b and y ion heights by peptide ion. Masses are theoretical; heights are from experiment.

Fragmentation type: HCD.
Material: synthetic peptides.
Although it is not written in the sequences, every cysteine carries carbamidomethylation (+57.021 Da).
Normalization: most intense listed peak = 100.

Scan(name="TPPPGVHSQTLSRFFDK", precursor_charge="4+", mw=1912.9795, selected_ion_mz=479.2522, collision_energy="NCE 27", mass=[572.6337,540.2827,199.1077,604.9846,809.9205,147.1128,614.8196,556.2766,683.3491,451.2299,455.9019,761.3940,799.4097,507.9318,262.1397,296.1605,912.4938,858.4468,507.2744,1013.5414,450.2347,343.6847], height=[100,20,8,7,7,5,3,2,2,2,1,1,1,1,1,1,1,1,1,1,1,1], annotation=["y15^3","y14^3","b2","y16^3","y14^2","y1","y10^2","y4","y11^2","b9^2","y11^3","y13^2","y6","y13^3","y2","b3","y7","y15^2","y8^2","y8","b5","b7^2"])

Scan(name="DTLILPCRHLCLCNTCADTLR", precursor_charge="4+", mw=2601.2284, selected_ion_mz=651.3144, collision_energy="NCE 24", mass=[575.3148,735.3454,504.2776,883.9286,623.3040,934.4524,217.0819,826.9071,389.2507,418.7002,443.2500,368.1763,330.1660,836.3931,746.8918,813.4175,682.9745,758.3638,796.0585,720.6692,175.1190,556.3341,1014.4677,288.2030,610.3344,589.6215,288.1610,690.3497,551.6072], height=[100,68,52,50,38,24,19,19,17,16,14,13,13,12,9,7,6,6,6,6,5,4,4,4,3,3,2,2,2], annotation=["y5","y6","y4","b14^2","b15^3","b15^2","b2","b13^2","y3","y7^2","b4","y6^2","b3","y7","b12^2","b7","y16^3","y18^3","y19^3","y17^3","y1","b5","b16^2","y2","b10^2","b14^3","y5^2","b11^2","b13^3"])

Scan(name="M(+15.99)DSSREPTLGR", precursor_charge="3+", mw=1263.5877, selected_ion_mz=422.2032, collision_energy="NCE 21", mass=[501.7700,559.2834,458.2540,263.0696,345.2245,543.3250,272.1661,232.1404,361.6423,446.2722,414.7379,722.2774,175.1190,350.1017,460.6925,672.3675,336.6874,173.1159], height=[100,81,30,18,18,15,12,12,10,9,5,4,2,2,2,2,2,2], annotation=["y9^2","y10^2","y8^2","b2","y3","y5","y5^2","y2","b6^2","y4","y7^2","b6","y1","b3","b8^2","y6","y6^2","y3^2"])

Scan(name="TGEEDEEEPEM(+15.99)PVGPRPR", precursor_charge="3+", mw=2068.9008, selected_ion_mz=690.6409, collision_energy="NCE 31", mass=[576.3032,827.3805,891.9018,705.3457,640.8244,769.8670,159.0764,288.1190,984.9338,956.4231,417.1616,463.2555,532.1885,389.7378,175.1190,527.7767,919.3163,790.2737,291.6772,582.3470], height=[100,74,61,59,50,49,39,29,20,19,14,10,9,9,5,5,4,3,3,3], annotation=["y10^2","y14^2","y15^2","y12^2","y11^2","y13^2","b2","b3","y17^2","y16^2","b4","y8^2","b5","y7^2","y1","y9^2","b8","b7","y5^2","y5"])

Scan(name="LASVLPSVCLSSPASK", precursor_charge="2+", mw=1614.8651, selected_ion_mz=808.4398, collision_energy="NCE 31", mass=[1132.5667,371.2289,566.7870,1245.6508,402.2347,272.1605,1035.5139,185.1284,623.3290,849.4135,576.2988,147.1128,484.3130,948.4819,689.3828,489.2667,234.1448,581.3657], height=[100,25,19,16,13,13,12,11,9,7,7,5,5,4,4,4,3,2], annotation=["y11","b4","y11^2","y12","y4","b3","y10","b2","y12^2","y8","y6","y1","b5","y9","y7","y5","y2","b6"])

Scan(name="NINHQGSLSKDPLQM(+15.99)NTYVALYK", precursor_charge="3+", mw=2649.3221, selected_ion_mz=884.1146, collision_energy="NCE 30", mass=[310.1761,728.8788,494.2973,597.7968,147.1128,607.2947,1194.5862,479.2361,423.2602,228.1343,1118.5551,1022.5246,864.4323,1456.7505,702.8651,1114.5419,951.4643,971.5197,1246.6136,593.3657,850.4398,1029.4891,756.4291,766.8944,1086.5540,342.1772,1079.0233,646.3231,840.4121,1155.0834,947.9575,664.3162,751.3482,1171.0839,1359.6978,1571.7775,623.8105,897.4336,786.3923,680.3525,559.7812], height=[100,60,53,52,49,43,43,35,30,28,26,24,23,23,23,22,22,21,20,18,18,17,15,14,13,13,13,12,12,12,11,9,8,8,6,6,6,5,5,3,3], annotation=["y2","y12^2","y4","b11^2","y1","b5","b11","b4","y3","b2","y9","y18^2","b8","y12","b13^2","b20^2","b9","y8","y10","y5","y14^2","b18^2","y6","b14^2","y19^2","b3","b19^2","b12^2","b15^2","y20^2","b17^2","b6","b7","b21^2","y11","y13","y10^2","b16^2","y13^2","y11^2","y9^2"])

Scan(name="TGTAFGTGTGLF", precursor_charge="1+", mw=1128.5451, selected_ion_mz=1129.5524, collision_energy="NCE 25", mass=[652.3301,964.4734,799.3985,595.3086,636.2988,794.3679,851.3893,478.2296,693.3203,870.4356,535.2511,494.2609,331.1612,971.4833,437.2395,336.1918,260.1241], height=[100,85,85,40,37,34,32,23,20,18,14,11,9,8,5,4,3], annotation=["y7","b11","y8","y6","b7","b9","b10","b5","b8","y9","b6","y5","b4","y10","y4","y3","b3"])